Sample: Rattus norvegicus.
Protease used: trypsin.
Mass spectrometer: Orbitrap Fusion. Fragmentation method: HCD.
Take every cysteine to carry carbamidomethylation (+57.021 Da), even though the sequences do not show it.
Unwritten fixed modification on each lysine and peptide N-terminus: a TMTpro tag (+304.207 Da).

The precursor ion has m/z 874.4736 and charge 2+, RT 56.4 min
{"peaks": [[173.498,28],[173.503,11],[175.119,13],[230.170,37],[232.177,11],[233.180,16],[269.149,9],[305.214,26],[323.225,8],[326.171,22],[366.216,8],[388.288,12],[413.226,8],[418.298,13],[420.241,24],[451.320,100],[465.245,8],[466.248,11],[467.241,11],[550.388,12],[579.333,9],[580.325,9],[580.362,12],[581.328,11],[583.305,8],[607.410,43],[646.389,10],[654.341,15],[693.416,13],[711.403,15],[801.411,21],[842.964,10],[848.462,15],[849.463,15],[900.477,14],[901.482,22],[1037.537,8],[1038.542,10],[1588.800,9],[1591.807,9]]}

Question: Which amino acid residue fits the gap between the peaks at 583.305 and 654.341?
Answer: gap=71.036; residue=alanine (A); residue mass=71.037

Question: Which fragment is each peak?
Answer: [(305.214, "tag ion"), (420.241, "b1"), (451.320, "y1"), (580.362, "y2"), (583.305, "b2"), (654.341, "b3"), (711.403, "y3"), (801.411, "b4"), (848.462, "y4"), (849.463, "y4 13C"), (900.477, "b5"), (1037.537, "b6"), (1038.542, "b6 13C")]

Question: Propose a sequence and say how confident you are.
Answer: DYAFVHMEK
ID confidence: 0.99